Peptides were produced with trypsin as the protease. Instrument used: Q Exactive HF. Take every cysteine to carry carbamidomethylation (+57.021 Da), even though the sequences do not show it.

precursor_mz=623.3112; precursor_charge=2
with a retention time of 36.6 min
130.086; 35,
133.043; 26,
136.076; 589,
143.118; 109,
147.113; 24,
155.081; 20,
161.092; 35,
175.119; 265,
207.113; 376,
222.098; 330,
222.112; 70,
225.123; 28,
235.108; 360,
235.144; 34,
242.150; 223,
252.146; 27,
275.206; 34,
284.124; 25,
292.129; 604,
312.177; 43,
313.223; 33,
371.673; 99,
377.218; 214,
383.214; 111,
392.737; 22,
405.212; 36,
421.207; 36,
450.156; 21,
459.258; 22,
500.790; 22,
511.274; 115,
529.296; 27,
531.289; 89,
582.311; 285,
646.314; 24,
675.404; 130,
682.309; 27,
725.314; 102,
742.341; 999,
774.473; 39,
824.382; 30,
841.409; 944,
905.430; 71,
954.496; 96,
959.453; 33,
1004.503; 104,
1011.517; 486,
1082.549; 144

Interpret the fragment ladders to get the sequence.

The precursor, m/z 623.3112 with charge state 2+, has neutral mass 1244.608 Da.

With water plus a proton (19.018) as the starting point, the y ladder from the C-terminus reads:
y1 175.119: +156.101 = R
y2 312.177: +137.058 = H
y3 383.214: +71.037 = A
y4 511.274: +128.060 = Q
y5 582.311: +71.037 = A
y6 742.341: +160.030 = C(+57.02)
y7 841.409: +99.068 = V
y8 954.496: +113.087 = L/I
y9 1011.517: +57.021 = G
y10 1082.549: +71.032 = A
From: last y ion; to: whole peptide (MH+); difference: 163.07 = Y

b ladder, starting at 1.007 for a proton, read from the N-terminus:
b2 235.108: +234.101 = a gap (could be A + Y, or F + S, or H + P, in either order)
b3 292.129: +57.021 = G
b4 405.212: +113.083 = L/I

It matches YAGLVCAQAHR, which is 1244.608 Da by calculation. The ladders do not distinguish L from I.

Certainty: 0.99
Interpreted peaks: [(133.043, "immonium C(cam)"), (136.076, "immonium Y"), (175.119, "y1"), (207.113, "a2"), (235.108, "b2"), (242.150, "int(AGL)"), (292.129, "b3"), (312.177, "y2"), (371.673, "y6²⁺"), (377.218, "a4"), (383.214, "y3"), (405.212, "b4"), (421.207, "y7²⁺"), (511.274, "y4"), (582.311, "y5"), (725.314, "y6-NH3"), (742.341, "y6"), (824.382, "y7-NH3"), (841.409, "y7"), (954.496, "y8"), (1011.517, "y9"), (1082.549, "y10")]